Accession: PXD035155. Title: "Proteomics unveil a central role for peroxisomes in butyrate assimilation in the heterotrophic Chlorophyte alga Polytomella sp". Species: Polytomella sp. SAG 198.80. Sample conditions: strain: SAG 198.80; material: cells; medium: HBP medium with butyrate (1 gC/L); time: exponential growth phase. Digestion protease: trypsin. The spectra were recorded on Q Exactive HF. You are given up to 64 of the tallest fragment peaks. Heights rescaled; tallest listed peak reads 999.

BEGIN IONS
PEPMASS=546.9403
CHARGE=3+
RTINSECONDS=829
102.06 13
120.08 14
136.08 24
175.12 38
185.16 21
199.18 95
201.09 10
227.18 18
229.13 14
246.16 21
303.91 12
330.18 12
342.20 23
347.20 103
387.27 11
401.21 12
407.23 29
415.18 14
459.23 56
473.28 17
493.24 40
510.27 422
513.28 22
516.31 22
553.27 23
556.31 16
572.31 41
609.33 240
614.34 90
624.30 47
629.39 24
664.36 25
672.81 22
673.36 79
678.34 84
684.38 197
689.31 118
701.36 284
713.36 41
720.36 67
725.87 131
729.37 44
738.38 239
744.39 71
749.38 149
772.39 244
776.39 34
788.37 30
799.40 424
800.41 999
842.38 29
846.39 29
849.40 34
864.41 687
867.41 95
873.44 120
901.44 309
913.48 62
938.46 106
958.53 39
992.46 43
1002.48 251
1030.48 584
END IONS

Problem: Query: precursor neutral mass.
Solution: 1637.799 Da [(m/z − 1.00728) × 3].

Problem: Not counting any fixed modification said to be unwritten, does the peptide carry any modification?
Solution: Modifications to report: none.

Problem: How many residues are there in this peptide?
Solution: 14 residues.

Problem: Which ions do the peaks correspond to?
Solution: 175.12 [y1 +R], 246.16 [y2 +A], 347.20 [y3 +T], 510.27 [y4 +Y], 609.33 [y5 +V], 738.38 [y6 +E], 867.41 [y7 +E], 938.46 [y8 +A], 725.87 [y12(2+)], 776.39 [y13(2+) +T], 459.23 [b4], 572.31 [b5 +L], 701.36 [b6 +E], 772.39 [b7 +A], 901.44 [b8 +E], 1030.48 [b9 +E], 229.13 [y2-NH3], 330.18 [y3-NH3], 493.24 [y4-NH3], 720.36 [y6-H2O], 849.40 [y7-H2O], 873.44 [a8], 1002.48 [a9], 201.09 [internal EA], 513.28 [internal NRLE], 102.06 [imm(E)], 136.08 [imm(Y)]

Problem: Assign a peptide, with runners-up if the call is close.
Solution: {"STNRLEAEEVYTAR": 0.99}

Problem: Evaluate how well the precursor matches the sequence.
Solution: The mass error is -1.1 ppm, as the calculated m/z is 546.9409.

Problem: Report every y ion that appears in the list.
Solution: y1, y2, y3, y4, y5, y6, y7, y8, y12 and y13.

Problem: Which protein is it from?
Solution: NADH dehydrogenase [ubiquinone] 1 alpha subcomplex subunit 13 (PPAR00522_LOCUS5815, A0A7S0UW27, Polytomella parva), residues 69 to 82.

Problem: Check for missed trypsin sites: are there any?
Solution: 1, on the C-terminal side of R4.